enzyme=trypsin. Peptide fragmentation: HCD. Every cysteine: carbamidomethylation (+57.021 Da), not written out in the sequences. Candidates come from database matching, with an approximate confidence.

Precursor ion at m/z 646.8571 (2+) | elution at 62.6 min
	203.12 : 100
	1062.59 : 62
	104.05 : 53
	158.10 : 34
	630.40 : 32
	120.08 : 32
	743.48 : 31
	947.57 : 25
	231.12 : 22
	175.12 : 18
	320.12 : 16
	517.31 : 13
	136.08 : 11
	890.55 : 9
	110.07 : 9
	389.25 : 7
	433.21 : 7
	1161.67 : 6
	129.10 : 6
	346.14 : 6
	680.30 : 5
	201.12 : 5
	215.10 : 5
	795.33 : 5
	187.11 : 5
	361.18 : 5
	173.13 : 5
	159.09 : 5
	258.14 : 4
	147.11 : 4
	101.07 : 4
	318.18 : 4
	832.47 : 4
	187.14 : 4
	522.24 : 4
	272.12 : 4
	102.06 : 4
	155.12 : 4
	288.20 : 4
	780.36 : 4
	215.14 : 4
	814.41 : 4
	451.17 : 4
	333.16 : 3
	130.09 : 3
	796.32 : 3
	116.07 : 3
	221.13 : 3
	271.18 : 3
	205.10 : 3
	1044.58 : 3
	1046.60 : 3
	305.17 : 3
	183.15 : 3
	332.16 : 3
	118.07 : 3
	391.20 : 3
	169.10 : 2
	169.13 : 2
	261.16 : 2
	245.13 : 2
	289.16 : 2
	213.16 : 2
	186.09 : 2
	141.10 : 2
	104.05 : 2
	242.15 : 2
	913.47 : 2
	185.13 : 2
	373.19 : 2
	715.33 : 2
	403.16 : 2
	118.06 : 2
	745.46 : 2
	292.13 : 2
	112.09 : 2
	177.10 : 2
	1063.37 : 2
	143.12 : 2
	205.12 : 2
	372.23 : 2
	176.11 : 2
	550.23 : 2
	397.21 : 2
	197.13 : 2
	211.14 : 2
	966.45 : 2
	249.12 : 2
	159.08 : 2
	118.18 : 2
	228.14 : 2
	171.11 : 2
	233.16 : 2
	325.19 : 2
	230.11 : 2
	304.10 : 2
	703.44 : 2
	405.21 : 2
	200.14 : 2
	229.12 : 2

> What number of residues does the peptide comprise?
Residue count: 11.

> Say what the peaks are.
175.12 = y(1)+, 288.20 = y(2)+, 389.25 = y(3)+, 517.31 = y(4)+, 630.40 = y(5)+, 743.48 = y(6)+, 890.55 = y(7)+, 947.57 = y(8)+, 1062.59 = y(9)+, 1161.67 = y(10)+, 231.12 = b(2)+, 346.14 = b(3)+, 403.16 = b(4)+, 550.23 = b(5)+, 271.18 = y(2)-NH3+, 372.23 = y(3)-NH3+, 1044.58 = y(9)-H2O+, 203.12 = a(2)+, 522.24 = a(5)+, 177.10 = internal GF-CO, 187.11 = internal VD-CO, 187.14 = internal TL-CO, 197.13 = internal TL-H2O, 205.10 = internal GF, 215.10 = internal VD, 215.14 = internal TL, 230.11 = internal QT, 242.15 = internal LQ, 272.12 = internal VDG, 318.18 = internal GFI, 320.12 = internal DGF, 433.21 = internal DGFI, 101.07 = imm. Q, 104.05 = imm. M, 112.09 = imm. R-NH3, 120.08 = imm. F

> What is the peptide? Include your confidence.
MVDGFILQTLR (99%)

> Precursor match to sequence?
+2.9 ppm, based on a calculated m/z of 646.8552.

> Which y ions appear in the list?
y1, y2, y3, y4, y5, y6, y7, y8, y9 and y10.